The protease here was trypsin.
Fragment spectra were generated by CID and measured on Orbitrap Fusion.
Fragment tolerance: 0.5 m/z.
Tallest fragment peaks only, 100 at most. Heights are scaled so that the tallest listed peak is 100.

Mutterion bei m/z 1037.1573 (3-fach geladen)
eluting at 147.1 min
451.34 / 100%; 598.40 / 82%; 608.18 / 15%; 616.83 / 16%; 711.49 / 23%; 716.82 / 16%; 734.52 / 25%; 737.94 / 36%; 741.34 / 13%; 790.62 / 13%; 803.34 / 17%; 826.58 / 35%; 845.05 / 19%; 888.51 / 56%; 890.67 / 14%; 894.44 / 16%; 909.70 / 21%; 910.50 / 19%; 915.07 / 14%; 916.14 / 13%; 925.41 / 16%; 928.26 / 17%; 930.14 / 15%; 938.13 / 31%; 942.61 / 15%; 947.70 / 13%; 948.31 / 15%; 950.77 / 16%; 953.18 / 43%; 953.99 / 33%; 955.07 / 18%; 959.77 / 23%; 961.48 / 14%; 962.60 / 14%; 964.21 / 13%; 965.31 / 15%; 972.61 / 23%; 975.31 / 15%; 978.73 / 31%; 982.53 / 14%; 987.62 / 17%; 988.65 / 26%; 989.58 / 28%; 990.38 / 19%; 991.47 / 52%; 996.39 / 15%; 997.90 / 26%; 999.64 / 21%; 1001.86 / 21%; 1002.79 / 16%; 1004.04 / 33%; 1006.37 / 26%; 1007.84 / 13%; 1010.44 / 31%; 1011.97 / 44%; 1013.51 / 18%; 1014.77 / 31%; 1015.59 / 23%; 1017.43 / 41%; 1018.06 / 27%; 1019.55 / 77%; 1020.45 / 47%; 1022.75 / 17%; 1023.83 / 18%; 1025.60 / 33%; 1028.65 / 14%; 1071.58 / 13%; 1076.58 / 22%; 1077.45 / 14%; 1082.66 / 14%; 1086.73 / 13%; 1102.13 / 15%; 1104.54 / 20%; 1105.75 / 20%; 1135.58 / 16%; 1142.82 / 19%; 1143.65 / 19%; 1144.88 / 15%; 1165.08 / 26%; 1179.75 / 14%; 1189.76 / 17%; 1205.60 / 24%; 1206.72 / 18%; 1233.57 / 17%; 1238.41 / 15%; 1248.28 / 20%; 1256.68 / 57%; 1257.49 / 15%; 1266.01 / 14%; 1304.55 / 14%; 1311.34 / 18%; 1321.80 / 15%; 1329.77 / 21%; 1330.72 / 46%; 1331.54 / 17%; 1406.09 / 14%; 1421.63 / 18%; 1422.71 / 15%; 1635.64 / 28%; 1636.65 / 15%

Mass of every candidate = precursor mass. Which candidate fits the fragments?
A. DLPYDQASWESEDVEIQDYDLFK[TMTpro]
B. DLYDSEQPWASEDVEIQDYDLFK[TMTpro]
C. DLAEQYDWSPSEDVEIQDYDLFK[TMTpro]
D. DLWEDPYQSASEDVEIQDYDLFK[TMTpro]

(A)

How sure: near certain, 99%
Peaks accounted for:
451.34  y1
598.40  y2
616.83  y7²⁺
711.49  y3
737.94  y9²⁺
803.34  b7
826.58  y4
845.05  y11²⁺
909.70  y12²⁺
953.18  y13²⁺
989.58  y5
990.38  y5 isotope
1017.43  y14²⁺
1076.58  b9
1077.45  b9 isotope
1104.54  y6
1189.76  y17²⁺
1205.60  b10
1206.72  b10 isotope
1256.68  b21²⁺
1311.34  y19²⁺
1421.63  b12
1422.71  b12 isotope
1635.64  b14
1636.65  b14 isotope